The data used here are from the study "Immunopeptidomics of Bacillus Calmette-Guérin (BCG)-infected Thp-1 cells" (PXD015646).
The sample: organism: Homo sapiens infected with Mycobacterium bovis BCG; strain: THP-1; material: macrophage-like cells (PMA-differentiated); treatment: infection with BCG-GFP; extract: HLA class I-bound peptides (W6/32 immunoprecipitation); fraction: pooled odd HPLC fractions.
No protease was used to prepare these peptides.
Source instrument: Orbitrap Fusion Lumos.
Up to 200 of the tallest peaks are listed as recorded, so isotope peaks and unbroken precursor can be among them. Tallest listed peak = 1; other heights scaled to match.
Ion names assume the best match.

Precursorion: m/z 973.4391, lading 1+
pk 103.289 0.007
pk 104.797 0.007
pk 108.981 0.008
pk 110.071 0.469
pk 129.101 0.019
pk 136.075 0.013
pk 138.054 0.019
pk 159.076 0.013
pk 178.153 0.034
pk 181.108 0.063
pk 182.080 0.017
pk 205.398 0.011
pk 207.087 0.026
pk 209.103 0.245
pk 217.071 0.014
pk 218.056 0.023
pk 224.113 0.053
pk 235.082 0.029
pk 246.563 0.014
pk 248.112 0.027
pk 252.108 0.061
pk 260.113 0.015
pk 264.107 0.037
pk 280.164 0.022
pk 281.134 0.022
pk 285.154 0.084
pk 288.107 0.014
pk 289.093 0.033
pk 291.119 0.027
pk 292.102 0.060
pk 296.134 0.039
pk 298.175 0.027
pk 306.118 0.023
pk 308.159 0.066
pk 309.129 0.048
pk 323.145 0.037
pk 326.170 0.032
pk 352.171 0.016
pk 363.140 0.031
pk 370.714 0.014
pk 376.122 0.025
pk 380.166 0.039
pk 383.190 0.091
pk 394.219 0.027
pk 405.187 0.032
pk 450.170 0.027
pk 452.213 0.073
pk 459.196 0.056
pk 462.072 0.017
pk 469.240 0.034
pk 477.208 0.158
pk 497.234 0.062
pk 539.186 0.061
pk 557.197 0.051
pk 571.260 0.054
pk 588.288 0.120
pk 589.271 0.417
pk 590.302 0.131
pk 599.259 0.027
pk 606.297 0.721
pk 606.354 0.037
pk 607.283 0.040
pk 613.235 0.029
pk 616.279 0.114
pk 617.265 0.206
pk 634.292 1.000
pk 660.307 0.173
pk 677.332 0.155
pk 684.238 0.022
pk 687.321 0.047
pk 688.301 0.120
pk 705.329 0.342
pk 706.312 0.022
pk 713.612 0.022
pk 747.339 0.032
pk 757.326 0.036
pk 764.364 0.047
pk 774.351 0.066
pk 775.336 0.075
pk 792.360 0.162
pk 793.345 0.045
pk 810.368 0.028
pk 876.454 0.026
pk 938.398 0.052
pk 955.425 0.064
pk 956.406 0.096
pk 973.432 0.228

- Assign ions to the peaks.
  * 182.080 = y1
* 477.208 = y4
* 326.170 = b3
* 383.190 = b4
* 497.234 = b5
* 634.292 = b6
* 705.329 = b7
* 792.360 = b8
* 459.196 = y4-H2O
* 616.279 = b6-H2O
* 617.265 = b6-NH3
* 687.321 = b7-H2O
* 688.301 = b7-NH3
* 774.351 = b8-H2O
* 775.336 = b8-NH3
* 298.175 = a3
* 469.240 = a5
* 606.297 = a6
* 677.332 = a7
* 764.364 = a8
* 955.425 = precursor-H2O
* 956.406 = precursor-NH3
* 973.432 = precursor
* 159.076 = internal AS
* 181.108 = internal HA-CO
* 209.103 = internal HA
* 224.113 = internal NH-CO
* 252.108 = internal NH
* 285.154 = internal IGN
* 296.134 = internal HAS
* 309.129 = internal GNH
* 323.145 = internal NHA
* 380.166 = internal GNHA
* 110.071 = imm H
* 136.075 = imm Y

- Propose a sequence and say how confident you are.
  (pyro)-QTIGNHASY (99%)

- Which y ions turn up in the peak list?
  y1 and y4.

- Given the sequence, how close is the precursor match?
  Using the theoretical m/z of 973.4374, one obtains an error of +1.8 ppm.